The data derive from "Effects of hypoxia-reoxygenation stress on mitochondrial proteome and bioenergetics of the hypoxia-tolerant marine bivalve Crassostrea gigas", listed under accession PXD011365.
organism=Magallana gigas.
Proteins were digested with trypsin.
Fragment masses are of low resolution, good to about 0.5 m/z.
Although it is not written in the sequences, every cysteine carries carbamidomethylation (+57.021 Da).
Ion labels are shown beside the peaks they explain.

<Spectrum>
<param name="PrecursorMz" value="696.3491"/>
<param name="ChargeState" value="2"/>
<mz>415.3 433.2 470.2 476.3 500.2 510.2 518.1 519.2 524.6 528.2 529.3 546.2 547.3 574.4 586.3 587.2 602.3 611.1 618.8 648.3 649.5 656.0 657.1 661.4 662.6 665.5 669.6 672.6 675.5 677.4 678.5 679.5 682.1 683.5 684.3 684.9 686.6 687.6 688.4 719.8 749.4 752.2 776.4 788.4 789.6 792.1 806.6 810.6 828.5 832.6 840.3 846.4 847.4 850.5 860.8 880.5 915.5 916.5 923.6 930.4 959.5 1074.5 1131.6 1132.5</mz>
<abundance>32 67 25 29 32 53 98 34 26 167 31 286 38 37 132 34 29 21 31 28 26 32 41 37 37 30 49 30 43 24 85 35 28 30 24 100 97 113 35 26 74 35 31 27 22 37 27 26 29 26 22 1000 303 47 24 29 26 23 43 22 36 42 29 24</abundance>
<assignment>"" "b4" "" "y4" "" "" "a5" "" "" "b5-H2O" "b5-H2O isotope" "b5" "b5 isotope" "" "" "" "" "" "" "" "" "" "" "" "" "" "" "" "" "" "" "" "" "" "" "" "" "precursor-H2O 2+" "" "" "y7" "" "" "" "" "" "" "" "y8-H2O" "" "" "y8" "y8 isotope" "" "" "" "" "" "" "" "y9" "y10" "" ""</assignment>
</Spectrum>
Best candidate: TSEDIPSSVTDLK
Posterior probability: 0.99
Alternative assignments: none found
Mods: none
Formula: C58H98N14O25
Theoretical neutral mass: 1390.6828 Da
Matched intensity: 56%
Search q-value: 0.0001
Protein: Phosphotidylinositol phosphatase PTPRQ (CGI_10013751, K1QZ41)
Taxon: Magallana gigas
Measured neutral mass: 1390.684 Da
Residues whose order the peaks leave open: T1-E3, S7-V9, T10-K13